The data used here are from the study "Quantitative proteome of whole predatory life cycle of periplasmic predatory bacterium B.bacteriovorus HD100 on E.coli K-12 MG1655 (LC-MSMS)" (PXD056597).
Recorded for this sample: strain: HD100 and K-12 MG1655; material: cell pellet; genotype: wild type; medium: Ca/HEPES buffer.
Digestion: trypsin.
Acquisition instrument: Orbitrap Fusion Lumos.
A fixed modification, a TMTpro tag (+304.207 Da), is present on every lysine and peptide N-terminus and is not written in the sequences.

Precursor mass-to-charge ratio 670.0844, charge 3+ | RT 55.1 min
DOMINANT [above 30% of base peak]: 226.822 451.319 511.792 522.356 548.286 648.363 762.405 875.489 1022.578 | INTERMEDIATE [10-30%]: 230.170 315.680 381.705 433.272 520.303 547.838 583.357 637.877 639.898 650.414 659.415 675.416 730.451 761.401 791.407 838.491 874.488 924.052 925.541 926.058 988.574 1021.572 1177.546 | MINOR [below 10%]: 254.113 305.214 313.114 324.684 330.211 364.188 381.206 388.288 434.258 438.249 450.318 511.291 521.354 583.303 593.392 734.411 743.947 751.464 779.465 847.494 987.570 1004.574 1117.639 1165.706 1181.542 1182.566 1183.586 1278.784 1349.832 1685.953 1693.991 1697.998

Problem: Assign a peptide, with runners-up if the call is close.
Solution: KVEEAIAHAK
Probability correct: 99%

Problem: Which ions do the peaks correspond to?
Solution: {"intact tag": 305.214, "y3²⁺": 330.211, "y1": 451.319, "y2": 522.356, "b4²⁺": 547.838, "b5²⁺": 583.357, "b6²⁺": 639.898, "y3": 659.415, "b7²⁺": 675.416, "y4": 730.451, "b8²⁺": 743.947, "b9²⁺": 779.465, "b5": 1165.706, "b6": 1278.784, "b7": 1349.832}
Probably mixed in: GASQNIIPSSTGAAK/3 at m/z 670.72, with b2 433.272, b3 520.303, y3 593.392, b4 648.363, y4 650.414, y5 751.464, b5 762.405, y6 838.491, b6 875.489, b7 988.574, y8 1022.578